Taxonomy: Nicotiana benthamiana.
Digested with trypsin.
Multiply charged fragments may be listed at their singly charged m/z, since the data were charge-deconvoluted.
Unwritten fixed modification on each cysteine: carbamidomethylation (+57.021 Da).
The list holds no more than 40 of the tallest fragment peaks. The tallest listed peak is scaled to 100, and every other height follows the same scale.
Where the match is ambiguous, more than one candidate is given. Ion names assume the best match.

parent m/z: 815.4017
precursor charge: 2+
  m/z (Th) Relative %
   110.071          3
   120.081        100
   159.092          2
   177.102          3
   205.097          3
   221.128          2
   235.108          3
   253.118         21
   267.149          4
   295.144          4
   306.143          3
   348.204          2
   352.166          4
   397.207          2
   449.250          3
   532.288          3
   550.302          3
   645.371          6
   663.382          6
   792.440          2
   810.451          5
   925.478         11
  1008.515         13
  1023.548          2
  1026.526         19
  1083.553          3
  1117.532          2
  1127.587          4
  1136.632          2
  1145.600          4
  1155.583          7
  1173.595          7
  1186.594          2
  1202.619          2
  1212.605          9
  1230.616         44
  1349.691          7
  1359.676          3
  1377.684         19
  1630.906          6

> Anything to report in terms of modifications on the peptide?
No, none.

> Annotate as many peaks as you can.
253.118: y2 | 348.204: b3 | 449.250: b4 | 550.302: b5 | 663.382: b6 | 810.451: b7 | 925.478: b8 | 1026.526: b9 | 1173.595: b10 | 1230.616: b11 | 1377.684: b12 | 235.108: y2-H2O | 532.288: b5-H2O | 645.371: b6-H2O | 792.440: b7-H2O | 1008.515: b9-H2O | 1155.583: b10-H2O | 1212.605: b11-H2O | 1359.676: b12-H2O | 1145.600: a10 | 1202.619: a11 | 1349.691: a12 | 177.102: int FG-CO | 205.097: int FG | 267.149: int FF-CO | 295.144: int FF | 306.143: int TFG | 352.166: int FGF | 110.071: imm(H) | 120.081: imm(F)

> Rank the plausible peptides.
PLHTTIFDTFGFFS
Est. probability: 0.99
Next best: nothing close

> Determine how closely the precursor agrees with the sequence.
By calculation the m/z is 815.4010, which means an error of +0.8 ppm.

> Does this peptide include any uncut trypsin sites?
No, none.